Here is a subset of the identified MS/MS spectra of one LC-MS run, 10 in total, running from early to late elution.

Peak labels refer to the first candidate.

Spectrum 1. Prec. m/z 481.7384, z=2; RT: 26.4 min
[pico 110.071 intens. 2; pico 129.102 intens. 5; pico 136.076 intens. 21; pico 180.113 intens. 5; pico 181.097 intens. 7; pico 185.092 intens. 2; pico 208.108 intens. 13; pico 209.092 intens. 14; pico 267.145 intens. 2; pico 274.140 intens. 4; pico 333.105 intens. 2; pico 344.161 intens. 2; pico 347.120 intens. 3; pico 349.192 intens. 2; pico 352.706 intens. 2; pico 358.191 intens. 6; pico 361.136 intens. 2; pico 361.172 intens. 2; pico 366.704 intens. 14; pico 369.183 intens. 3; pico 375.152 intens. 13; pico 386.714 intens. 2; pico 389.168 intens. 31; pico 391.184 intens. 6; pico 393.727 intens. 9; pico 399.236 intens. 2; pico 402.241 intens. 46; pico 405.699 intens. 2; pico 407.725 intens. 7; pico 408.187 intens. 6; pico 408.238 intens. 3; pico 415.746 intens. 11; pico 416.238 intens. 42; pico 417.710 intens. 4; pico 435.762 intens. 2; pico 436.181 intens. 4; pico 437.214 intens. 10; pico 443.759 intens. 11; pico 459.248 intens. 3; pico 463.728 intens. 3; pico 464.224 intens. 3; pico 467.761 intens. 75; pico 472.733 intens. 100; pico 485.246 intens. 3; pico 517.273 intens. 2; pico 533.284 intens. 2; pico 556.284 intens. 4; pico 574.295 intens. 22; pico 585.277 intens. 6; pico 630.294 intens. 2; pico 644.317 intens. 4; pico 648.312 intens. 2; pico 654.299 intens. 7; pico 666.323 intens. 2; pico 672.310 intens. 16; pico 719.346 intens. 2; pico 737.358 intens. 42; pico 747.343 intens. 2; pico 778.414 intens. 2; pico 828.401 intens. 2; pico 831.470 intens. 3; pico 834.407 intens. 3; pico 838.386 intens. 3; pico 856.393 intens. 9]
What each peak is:
274.140  y3
361.172  y4
517.273  y5
574.295  y6
737.358  y7
369.183  y7²⁺
834.407  y8
417.710  y8²⁺
437.214  b8²⁺
556.284  y6-H2O
719.346  y7-H2O
208.108  b2-H2O
209.092  b2-NH3
585.277  b5-NH3
672.310  b6-NH3
856.393  b8-NH3
472.733  prec-H2O²⁺
185.092  SP internal
464.224  YGRS internal
136.076  Imm-Y
Best candidate: QPYGRSPSA 0.99
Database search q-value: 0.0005

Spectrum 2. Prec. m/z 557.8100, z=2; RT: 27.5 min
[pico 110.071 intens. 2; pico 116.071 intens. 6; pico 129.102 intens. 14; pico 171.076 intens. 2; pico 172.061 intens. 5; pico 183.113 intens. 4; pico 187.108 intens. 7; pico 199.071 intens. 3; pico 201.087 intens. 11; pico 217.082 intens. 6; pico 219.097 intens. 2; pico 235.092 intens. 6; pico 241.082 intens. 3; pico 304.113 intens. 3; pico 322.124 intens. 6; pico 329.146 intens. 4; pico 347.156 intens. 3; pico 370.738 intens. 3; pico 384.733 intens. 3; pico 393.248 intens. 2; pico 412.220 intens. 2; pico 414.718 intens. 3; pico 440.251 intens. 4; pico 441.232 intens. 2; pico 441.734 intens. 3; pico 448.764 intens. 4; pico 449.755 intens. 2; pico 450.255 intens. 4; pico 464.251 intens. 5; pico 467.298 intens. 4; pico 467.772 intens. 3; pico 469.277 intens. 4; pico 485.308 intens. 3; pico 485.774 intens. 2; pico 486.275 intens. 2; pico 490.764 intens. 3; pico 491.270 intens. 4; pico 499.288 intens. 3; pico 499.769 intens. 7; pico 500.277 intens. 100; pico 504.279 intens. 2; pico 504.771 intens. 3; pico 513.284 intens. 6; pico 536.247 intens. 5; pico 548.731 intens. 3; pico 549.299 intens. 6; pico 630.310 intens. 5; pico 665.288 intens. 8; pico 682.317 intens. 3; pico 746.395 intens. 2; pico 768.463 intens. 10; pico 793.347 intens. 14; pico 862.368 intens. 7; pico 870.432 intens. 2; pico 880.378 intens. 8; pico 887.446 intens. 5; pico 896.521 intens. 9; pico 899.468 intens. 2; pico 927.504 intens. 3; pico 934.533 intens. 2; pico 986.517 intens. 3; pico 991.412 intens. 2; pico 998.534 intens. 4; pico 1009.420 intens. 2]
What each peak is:
219.097  y2
347.156  y3
630.310  y6
887.446  y8
986.517  y9
485.308  b4
768.463  b7
384.733  b7²⁺
896.521  b8
448.764  b8²⁺
513.284  b9²⁺
201.087  y2-H2O
329.146  y3-H2O
467.298  b4-H2O
440.251  b8-NH3²⁺
504.279  b9-H2O²⁺
504.771  b9-NH3²⁺
549.299  prec-NH3²⁺
412.220  PSVQ internal
Best candidate: KVKEPSVQEA 0.99
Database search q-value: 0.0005

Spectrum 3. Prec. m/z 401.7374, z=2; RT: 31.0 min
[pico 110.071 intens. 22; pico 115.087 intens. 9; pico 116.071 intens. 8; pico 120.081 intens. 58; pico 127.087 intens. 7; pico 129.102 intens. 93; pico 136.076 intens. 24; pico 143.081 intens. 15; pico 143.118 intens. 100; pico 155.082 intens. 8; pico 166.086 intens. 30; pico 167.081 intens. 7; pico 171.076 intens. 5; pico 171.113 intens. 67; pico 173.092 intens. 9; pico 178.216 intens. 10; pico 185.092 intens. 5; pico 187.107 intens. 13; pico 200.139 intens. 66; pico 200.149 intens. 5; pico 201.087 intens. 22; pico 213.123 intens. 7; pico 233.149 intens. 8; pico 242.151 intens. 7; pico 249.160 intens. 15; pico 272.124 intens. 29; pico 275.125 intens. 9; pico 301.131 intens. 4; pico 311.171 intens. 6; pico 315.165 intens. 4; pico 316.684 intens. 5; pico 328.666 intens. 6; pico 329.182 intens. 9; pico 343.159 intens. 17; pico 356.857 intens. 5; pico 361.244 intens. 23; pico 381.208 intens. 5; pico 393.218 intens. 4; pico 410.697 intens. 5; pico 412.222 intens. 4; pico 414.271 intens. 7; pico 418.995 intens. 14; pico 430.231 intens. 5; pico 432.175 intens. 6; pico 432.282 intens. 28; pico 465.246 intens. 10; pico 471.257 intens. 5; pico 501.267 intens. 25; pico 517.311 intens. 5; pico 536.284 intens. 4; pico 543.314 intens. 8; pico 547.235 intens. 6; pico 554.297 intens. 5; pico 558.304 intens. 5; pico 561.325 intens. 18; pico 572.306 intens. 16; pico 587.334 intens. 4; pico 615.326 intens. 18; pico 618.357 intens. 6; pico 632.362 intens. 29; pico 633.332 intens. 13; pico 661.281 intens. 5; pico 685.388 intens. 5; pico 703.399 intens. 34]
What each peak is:
233.149  y2
361.244  y3
432.282  y4
561.325  y5
632.362  y6
316.684  y6²⁺
703.399  y7
171.113  b2
242.151  b3
414.271  y4-H2O
543.314  y5-H2O
685.388  y7-H2O
143.118  a2
272.124  AAE internal
311.171  EAK-H2O internal
329.182  EAK internal
343.159  AAEA internal
430.231  EAKT internal
Best candidate: VAAEAKTI 0.99
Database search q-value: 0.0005

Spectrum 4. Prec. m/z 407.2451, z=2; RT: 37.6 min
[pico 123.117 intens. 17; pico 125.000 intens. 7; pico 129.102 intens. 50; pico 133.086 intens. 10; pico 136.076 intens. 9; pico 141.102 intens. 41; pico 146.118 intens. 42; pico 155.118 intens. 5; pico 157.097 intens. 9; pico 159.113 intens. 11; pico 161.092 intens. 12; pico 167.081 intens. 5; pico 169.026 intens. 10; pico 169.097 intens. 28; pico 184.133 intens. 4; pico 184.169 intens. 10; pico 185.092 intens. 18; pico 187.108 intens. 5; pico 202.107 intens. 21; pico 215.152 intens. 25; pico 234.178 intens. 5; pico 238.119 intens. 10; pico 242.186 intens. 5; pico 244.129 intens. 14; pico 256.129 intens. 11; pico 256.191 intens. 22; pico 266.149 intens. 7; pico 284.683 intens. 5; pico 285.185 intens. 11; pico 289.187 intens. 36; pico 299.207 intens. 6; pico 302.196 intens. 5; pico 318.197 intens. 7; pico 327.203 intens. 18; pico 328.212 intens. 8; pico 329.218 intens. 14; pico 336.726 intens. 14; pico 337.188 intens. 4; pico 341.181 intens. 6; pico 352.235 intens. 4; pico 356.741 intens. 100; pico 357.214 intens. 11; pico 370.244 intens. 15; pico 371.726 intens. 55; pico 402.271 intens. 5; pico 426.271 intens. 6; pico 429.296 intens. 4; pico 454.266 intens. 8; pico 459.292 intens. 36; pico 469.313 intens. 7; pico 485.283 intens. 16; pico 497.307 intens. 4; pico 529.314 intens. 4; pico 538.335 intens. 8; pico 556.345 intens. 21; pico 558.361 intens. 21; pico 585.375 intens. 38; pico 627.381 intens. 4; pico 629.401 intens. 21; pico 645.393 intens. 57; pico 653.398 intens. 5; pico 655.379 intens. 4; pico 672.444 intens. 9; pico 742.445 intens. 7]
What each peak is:
161.092  y2
289.187  y3
402.271  y4
459.292  y5
558.361  y6
645.393  y7
742.445  y8
371.726  y8²⁺
169.097  b2
256.129  b3
653.398  b7
327.203  b7²⁺
627.381  y7-H2O
238.119  b3-H2O
337.188  b4-H2O
318.197  b7-H2O²⁺
141.102  a2
244.129  SVG internal
299.207  GIK internal
341.181  PSVG internal
357.214  SVGI internal
370.244  GIKA internal
454.266  PSVGI internal
Best candidate: APSVGIKAA 0.99
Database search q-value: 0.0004

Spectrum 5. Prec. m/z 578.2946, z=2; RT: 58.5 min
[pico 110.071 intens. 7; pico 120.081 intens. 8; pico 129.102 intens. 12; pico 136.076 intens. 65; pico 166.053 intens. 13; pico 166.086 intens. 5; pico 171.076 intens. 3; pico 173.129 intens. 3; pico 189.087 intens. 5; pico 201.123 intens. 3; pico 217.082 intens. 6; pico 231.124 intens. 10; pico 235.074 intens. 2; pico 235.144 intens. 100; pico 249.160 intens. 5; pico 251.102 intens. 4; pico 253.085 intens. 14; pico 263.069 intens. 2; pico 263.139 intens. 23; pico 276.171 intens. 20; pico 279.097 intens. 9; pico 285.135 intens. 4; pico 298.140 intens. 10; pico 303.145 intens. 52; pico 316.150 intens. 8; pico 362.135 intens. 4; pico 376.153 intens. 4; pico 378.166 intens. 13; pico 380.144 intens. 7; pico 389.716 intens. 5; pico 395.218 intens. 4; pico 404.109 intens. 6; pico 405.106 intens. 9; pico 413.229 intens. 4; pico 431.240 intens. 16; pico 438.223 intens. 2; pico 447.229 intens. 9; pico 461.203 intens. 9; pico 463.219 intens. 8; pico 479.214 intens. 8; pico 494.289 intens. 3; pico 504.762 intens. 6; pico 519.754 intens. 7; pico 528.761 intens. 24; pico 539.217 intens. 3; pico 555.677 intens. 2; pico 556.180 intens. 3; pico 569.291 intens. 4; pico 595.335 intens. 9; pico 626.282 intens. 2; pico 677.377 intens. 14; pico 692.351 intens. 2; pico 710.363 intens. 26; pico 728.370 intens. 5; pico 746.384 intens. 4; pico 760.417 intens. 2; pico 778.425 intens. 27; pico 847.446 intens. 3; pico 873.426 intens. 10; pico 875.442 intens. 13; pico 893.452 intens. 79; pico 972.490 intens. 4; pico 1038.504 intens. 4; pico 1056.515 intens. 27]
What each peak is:
166.086  y1
303.145  y2
431.240  y3
677.377  y5
778.425  y6
389.716  y6²⁺
893.452  y7
447.229  y7²⁺
1056.515  y8
528.761  y8²⁺
263.139  b2
378.166  b3
479.214  b4
285.135  y2-H2O
413.229  y3-H2O
760.417  y6-H2O
875.442  y7-H2O
438.223  y7-H2O²⁺
1038.504  y8-H2O
519.754  y8-H2O²⁺
461.203  b4-H2O
972.490  b8-H2O
235.144  a2
569.291  prec-H2O²⁺
173.129  TV-CO internal
189.087  DT-CO internal
201.123  TV internal
217.082  DT internal
251.102  YD-CO internal
276.171  FK internal
279.097  YD internal
298.140  DTV-H2O internal
316.150  DTV internal
362.135  YDT-H2O internal
380.144  YDT internal
463.219  DTVF internal
110.071  Imm-H
120.081  Imm-F
136.076  Imm-Y
Best candidate: VYDTVFKHF 0.99
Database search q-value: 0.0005

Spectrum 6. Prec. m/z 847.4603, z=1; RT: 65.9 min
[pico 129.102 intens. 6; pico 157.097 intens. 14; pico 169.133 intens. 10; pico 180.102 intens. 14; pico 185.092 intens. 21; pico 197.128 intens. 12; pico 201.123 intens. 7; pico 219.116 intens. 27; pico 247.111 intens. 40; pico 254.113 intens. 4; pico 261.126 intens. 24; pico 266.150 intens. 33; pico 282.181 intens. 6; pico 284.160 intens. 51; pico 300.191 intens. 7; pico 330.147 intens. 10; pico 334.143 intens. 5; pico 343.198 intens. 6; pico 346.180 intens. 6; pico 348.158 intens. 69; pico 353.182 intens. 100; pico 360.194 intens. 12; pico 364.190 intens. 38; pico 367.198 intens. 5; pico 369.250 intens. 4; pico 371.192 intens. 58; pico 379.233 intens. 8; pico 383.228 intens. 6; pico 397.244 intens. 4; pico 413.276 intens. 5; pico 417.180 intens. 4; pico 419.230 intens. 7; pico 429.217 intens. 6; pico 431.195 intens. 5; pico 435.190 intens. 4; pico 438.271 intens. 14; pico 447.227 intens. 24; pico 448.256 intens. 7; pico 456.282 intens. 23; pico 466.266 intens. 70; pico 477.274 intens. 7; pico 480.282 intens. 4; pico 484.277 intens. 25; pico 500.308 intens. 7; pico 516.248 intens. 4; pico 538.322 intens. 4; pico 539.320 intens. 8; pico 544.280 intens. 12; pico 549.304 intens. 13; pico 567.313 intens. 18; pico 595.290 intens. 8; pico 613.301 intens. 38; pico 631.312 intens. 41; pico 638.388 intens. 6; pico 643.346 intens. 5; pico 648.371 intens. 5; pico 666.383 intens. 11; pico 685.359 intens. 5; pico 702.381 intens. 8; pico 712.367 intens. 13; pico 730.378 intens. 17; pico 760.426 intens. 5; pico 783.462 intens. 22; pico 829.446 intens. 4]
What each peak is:
364.190  y3
477.274  y4
760.426  y7
185.092  b2
284.160  b3
371.192  b4
484.277  b5
631.312  b6
730.378  b7
300.191  y3-CH4SO
346.180  y3-H2O
413.276  y4-CH4SO
500.308  y5-CH4SO
353.182  b4-H2O
466.266  b5-H2O
567.313  b6-CH4SO
613.301  b6-H2O
666.383  b7-CH4SO
712.367  b7-H2O
157.097  a2
343.198  a4
456.282  a5
702.381  a7
783.462  prec-CH4SO
829.446  prec-H2O
169.133  PV-CO internal
197.128  PV internal
201.123  SI internal
219.116  M[Oxidation]V-CO internal
247.111  M[Oxidation]V internal
261.126  IM[Oxidation] internal
330.147  SIM[Oxidation]-H2O internal
348.158  SIM[Oxidation] internal
360.194  IM[Oxidation]V internal
397.244  PVSI internal
447.227  VSIM[Oxidation] internal
544.280  PVSIM[Oxidation] internal
643.346  PVSIM[Oxidation]V internal
Best candidate: SPVSIM[Oxidation]VV 0.99
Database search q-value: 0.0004

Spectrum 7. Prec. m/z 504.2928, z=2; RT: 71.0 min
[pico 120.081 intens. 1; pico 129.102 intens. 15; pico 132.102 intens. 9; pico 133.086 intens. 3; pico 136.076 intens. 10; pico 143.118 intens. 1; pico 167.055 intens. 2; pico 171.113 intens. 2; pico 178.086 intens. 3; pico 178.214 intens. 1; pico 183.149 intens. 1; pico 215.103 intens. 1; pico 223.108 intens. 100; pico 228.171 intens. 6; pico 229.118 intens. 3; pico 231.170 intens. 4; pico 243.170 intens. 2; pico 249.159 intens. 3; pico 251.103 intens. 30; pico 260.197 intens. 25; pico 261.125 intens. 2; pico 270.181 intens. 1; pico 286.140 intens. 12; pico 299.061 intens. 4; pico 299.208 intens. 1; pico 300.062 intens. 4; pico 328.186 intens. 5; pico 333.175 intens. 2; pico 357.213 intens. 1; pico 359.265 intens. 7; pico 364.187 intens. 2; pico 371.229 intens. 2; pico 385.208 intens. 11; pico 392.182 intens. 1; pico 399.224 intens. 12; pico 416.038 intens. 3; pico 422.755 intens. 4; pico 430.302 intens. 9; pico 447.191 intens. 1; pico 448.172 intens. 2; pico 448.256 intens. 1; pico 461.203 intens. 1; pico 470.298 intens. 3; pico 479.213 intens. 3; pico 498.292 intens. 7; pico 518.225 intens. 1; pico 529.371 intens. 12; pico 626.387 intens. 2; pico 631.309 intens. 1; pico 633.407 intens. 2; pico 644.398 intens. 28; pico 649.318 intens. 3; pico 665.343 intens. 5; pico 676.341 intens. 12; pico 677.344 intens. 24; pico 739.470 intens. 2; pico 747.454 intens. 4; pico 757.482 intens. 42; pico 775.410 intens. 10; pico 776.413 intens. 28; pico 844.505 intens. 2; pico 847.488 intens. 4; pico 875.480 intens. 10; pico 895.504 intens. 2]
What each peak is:
132.102  y1
260.197  y2
359.265  y3
430.302  y4
529.371  y5
644.398  y6
757.482  y7
251.103  b2
364.187  b3
479.213  b4
649.318  b6
243.170  y2-NH3
626.387  y6-H2O
739.470  y7-H2O
461.203  b4-H2O
631.309  b6-H2O
223.108  a2
143.118  VA-CO internal
171.113  VA internal
215.103  DV internal
228.171  VK internal
229.118  ID internal
270.181  VAV internal
286.140  DVA internal
299.208  AVK internal
328.186  IDV internal
385.208  DVAV internal
392.182  YID internal
399.224  IDVA internal
136.076  Imm-Y
Best candidate: SYIDVAVKL 0.99
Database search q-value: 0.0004

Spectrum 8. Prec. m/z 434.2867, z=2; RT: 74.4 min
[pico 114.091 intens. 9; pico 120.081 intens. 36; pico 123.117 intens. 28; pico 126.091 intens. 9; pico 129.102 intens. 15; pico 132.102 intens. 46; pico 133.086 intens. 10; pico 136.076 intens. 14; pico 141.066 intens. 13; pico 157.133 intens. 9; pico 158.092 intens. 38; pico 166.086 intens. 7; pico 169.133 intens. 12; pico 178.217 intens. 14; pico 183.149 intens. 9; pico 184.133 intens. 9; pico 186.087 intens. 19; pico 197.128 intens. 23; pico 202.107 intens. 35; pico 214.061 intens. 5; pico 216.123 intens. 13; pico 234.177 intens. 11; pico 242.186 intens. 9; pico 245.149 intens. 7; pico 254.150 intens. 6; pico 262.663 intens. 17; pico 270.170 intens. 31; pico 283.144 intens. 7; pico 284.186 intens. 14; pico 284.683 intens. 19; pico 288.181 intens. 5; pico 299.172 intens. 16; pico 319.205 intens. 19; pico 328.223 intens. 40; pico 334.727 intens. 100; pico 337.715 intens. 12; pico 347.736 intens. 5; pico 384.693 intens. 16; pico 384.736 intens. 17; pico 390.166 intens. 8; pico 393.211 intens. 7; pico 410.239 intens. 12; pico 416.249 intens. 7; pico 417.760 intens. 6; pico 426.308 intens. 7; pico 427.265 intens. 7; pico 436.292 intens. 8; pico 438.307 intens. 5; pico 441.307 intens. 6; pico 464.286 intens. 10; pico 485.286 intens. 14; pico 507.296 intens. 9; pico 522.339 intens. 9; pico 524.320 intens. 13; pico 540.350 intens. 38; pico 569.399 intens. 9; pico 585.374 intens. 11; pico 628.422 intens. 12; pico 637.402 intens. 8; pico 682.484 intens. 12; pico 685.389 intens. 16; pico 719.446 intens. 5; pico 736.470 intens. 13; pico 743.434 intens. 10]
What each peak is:
132.102  y1
328.223  y3
441.307  y4
569.399  y5
682.484  y6
186.087  b2
299.172  b3
427.265  b4
540.350  b5
637.402  b6
319.205  b6²⁺
736.470  b7
114.091  y1-H2O
410.239  b4-NH3
522.339  b5-H2O
719.446  b7-NH3
158.092  a2
426.308  ALKL internal
438.307  KLPV internal
Best candidate: NALKLPVL 0.99
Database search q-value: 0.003

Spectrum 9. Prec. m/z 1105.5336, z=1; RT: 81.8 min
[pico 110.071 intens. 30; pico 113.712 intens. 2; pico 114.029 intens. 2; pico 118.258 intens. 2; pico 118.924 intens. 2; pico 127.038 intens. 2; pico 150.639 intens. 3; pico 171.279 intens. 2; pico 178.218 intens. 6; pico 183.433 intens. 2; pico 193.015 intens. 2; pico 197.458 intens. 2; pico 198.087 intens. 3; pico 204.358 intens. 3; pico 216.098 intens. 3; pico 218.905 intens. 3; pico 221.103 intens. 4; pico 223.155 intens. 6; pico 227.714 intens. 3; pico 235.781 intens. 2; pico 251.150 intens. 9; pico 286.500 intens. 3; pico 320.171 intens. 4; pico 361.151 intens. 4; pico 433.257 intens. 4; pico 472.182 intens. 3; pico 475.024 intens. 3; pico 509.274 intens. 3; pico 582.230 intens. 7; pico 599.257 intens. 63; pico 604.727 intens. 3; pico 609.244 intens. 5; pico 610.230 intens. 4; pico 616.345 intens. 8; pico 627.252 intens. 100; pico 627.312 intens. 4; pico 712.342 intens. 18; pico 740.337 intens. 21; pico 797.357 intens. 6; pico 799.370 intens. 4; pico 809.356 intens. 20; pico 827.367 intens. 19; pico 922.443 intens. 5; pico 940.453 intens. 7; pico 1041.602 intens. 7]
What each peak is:
616.345  y5
627.252  b5
740.337  b6
827.367  b7
940.453  b8
472.182  b4-H2O
609.244  b5-H2O
610.230  b5-NH3
809.356  b7-H2O
922.443  b8-H2O
599.257  a5
712.342  a6
799.370  a7
198.087  SQ-H2O internal
216.098  SQ internal
223.155  HI-CO internal
251.150  HI internal
110.071  Imm-H
Best candidate: [Gln->pyro-Glu]-QYSQHISLF 0.99
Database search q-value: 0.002

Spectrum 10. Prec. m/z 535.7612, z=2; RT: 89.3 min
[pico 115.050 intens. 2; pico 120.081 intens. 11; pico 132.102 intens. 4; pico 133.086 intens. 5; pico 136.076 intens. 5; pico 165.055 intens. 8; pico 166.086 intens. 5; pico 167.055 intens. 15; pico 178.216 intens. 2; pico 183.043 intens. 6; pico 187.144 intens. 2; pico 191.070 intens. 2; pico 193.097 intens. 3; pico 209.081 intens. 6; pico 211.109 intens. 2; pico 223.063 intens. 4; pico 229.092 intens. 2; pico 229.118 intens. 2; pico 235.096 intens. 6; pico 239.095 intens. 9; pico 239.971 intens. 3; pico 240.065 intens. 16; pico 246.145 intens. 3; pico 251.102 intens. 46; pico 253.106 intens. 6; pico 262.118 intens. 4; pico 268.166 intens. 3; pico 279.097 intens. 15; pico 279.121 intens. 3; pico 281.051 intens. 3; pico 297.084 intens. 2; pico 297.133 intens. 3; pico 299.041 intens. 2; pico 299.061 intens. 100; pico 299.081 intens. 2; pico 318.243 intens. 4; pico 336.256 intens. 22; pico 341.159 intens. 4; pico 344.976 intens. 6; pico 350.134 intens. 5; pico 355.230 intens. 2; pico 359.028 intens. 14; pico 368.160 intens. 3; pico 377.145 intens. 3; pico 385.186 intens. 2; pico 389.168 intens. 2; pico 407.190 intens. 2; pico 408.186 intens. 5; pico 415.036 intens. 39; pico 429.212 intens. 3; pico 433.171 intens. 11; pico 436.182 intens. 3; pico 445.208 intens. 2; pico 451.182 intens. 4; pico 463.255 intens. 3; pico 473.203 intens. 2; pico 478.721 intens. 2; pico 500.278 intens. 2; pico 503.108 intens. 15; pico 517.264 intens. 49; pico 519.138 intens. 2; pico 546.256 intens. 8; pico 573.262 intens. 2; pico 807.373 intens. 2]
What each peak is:
132.102  y1
246.145  y2
279.097  b2
350.134  b3
451.182  b4
229.118  y2-NH3
433.171  b4-H2O
546.256  b5-H2O
807.373  b7-H2O
251.102  a2
120.081  Imm-F
136.076  Imm-Y
Best candidate: DYATIFNNL 0.99
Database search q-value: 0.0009

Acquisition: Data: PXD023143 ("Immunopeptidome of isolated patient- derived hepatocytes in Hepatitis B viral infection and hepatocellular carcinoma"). Species of origin: Homo sapiens. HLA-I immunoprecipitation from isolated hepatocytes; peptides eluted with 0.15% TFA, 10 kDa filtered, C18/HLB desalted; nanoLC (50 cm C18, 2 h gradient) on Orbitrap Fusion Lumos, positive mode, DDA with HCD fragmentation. Recorded for this sample: extract: HLA-I bound peptides (immunoprecipitation). Data were acquired on peptides that had not been treated with a protease. Instrument: Orbitrap Fusion Lumos (fragmentation by HCD).